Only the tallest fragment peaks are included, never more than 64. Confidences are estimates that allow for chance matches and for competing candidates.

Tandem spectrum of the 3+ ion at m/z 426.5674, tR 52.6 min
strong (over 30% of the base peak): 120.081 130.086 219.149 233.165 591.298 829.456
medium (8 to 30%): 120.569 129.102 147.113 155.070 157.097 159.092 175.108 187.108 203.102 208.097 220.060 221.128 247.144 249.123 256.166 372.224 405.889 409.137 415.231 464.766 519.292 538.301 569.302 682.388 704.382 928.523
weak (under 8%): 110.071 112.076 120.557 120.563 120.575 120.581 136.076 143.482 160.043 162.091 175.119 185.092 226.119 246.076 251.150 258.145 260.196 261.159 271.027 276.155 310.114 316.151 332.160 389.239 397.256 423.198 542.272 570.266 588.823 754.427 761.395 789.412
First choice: TTFVFLD(+57.02)HLK (85%); TTFVFLDH(+57.02)LK (5%)
The peaks do not settle the modification site.
Precursor mass error: -0.9 ppm
Matched intensity: 62%
Bonds covered: 9 of 9
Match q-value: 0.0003
Protein's organism: Caenorhabditis elegans
Order not shown by the fragments: none
Ion assignments under the best match: [(110.071, "immonium H"), (120.081, "immonium F"), (129.102, "y1-H2O"), (130.086, "y1-NH3"), (147.113, "y1"), (175.108, "a2"), (185.092, "b2-H2O"), (203.102, "b2"), (219.149, "internal-FV-CO"), (221.128, "internal-TF-CO"), (233.165, "internal-FL-CO"), (247.144, "internal-FV"), (249.123, "internal-TF"), (251.150, "internal-HL"), (260.196, "y2"), (261.159, "internal-FL"), (310.114, "internal-D(+57.02)H"), (332.160, "b3-H2O"), (397.256, "y3"), (415.231, "y6++"), (423.198, "internal-LD(+57.02)H"), (464.766, "y7++"), (538.301, "y8++"), (569.302, "y4"), (570.266, "internal-FLD(+57.02)H"), (588.823, "y9++"), (682.388, "y5"), (829.456, "y6"), (928.523, "y7")]

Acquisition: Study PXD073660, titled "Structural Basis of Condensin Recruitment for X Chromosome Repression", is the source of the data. The sample under study is from Caenorhabditis elegans. Recorded for this sample: treatment: BS3 cross-linking; dose: 0.5 mM BS3; extract: in-gel trypsin digest of cross-linked bands. Digestion: trypsin. Acquisition instrument: Orbitrap Ascend.